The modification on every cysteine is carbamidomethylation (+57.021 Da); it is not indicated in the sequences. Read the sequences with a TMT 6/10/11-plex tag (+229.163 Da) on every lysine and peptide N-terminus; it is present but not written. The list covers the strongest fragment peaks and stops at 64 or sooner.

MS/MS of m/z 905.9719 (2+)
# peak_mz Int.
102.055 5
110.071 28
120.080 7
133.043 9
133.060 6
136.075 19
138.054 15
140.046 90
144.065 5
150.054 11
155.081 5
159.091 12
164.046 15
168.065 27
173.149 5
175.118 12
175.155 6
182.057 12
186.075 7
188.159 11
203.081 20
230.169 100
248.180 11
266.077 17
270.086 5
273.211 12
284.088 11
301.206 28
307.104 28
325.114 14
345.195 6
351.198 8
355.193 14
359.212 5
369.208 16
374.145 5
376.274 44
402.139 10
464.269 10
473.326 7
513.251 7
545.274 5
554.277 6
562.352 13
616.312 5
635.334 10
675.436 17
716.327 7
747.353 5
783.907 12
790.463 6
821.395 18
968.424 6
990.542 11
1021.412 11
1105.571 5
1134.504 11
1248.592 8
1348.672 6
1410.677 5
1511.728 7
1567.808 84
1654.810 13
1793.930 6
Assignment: AYGNADAEDLWK
Confidence: near certain
Not ruled out: none found
Monoisotopic mass: 1809.9303 Da; Error: -0.6 ppm; Bond coverage: 9 of 11; Measured neutral mass: 1809.929 Da; Peptide ends: one end was not made by the enzyme
Peak assignments: imm(E) (102.055), imm(Y) (136.075), imm(W) (159.091), tag ion (230.169), a1 (273.211), b1 (301.206), y1 (376.274), b2 (464.269), y2 (562.352), b4 (635.334), y3 (675.436), y11-NH3 2+ (747.353), y4 (790.463), b6 (821.395), y6 (990.542), y7 (1105.571)

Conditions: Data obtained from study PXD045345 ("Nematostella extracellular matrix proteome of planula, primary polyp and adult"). Species: Nematostella vectensis. Sample details: material: decellularized mesoglea (extracellular matrix). Digestion enzyme: trypsin. Instrument used: Q Exactive.